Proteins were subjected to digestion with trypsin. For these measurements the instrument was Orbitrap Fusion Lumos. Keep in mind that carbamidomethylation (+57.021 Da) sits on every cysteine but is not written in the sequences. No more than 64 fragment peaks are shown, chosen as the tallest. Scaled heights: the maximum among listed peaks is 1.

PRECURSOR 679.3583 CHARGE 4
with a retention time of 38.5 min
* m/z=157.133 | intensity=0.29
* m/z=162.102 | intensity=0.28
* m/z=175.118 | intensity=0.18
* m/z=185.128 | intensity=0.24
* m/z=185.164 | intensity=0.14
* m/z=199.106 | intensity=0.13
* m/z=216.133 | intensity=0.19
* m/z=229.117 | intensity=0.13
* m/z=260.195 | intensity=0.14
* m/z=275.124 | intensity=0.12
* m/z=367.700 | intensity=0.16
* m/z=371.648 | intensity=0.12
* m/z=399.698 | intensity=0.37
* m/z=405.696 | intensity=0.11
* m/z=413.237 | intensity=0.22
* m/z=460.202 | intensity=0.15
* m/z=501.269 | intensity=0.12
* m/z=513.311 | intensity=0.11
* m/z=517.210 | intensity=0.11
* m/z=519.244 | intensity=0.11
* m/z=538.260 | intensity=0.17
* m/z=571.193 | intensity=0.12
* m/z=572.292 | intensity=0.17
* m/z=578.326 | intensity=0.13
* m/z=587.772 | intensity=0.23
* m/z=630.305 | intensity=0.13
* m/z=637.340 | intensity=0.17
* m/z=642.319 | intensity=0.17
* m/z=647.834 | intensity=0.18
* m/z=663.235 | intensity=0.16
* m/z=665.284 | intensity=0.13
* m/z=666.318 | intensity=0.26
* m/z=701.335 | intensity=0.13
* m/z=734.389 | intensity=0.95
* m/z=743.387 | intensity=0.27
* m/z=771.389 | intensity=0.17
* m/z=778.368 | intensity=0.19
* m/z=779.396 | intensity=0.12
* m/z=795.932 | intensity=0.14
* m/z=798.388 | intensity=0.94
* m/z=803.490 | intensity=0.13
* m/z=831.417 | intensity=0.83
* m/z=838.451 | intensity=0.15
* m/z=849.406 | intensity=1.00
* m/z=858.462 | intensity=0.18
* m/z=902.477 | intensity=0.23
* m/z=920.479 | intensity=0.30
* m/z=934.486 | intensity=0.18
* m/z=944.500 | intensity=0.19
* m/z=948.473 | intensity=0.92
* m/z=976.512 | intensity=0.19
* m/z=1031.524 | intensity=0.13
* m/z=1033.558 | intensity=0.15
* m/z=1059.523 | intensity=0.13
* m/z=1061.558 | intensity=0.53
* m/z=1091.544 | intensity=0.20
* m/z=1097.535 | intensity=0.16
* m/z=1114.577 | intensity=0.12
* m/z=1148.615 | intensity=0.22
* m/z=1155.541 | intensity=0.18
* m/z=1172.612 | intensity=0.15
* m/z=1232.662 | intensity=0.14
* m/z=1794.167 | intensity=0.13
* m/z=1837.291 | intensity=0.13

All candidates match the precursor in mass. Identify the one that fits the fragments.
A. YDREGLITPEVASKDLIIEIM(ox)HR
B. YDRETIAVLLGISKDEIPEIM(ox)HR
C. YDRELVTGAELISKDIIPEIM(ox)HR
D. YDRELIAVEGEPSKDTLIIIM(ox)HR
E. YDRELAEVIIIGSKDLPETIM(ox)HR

Final answer: B, YDRETIAVLLGISKDEIPEIM(ox)HR. Count of matched b and y ions: 5 for A, 13 for B, 7 for C, 2 for D and 2 for E.

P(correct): 0.99
Identified fragments: 175.118 (y1), 572.292 (y4), 701.335 (y5), 798.388 (y6), 399.698 (y6++), 1155.541 (y9), 642.319 (y10++), 665.284 (b5), 778.368 (b6), 849.406 (b7), 948.473 (b8), 1061.558 (b9), 902.477 (b16++), 637.340 (y5-CH4SO), 734.389 (y6-CH4SO), 367.700 (y6-CH4SO++), 976.512 (y8-CH4SO), 1091.544 (y9-CH4SO), 920.479 (a8), 1033.558 (a9), 460.202 (SKDE internal)
Likely also present: AILDLPLGNTDSK [z=2] - 185.128 (b2), 413.237 (b4), 831.417 (y8), 944.500 (y9), 1059.523 (y10), 1172.612 (y11)